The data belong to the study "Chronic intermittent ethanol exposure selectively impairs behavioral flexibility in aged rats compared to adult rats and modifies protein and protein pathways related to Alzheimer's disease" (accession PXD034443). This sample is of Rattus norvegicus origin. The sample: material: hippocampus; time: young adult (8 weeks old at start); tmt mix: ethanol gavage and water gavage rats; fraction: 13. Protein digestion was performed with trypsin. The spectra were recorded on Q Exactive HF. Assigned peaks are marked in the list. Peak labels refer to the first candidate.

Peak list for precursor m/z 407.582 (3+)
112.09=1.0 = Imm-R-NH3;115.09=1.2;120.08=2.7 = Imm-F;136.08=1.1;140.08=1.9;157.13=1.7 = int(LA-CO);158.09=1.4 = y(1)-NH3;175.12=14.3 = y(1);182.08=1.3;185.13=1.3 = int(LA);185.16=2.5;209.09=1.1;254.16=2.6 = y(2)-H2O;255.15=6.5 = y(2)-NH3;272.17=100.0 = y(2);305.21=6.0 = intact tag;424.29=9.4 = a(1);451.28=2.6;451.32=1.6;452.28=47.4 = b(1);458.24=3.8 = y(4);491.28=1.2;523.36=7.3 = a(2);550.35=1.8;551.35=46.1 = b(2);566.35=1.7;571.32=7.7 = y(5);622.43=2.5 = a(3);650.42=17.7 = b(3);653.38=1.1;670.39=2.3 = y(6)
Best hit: [TMTpro]-FVVLADPR
Certainty: 99%
Molecular formula: C51[13C]7H94N12[15N]2O14
Calculated monoisotopic mass: 1219.7249 Da
Share of listed intensity explained: 94%
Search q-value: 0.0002
Observed mass: 1219.724 Da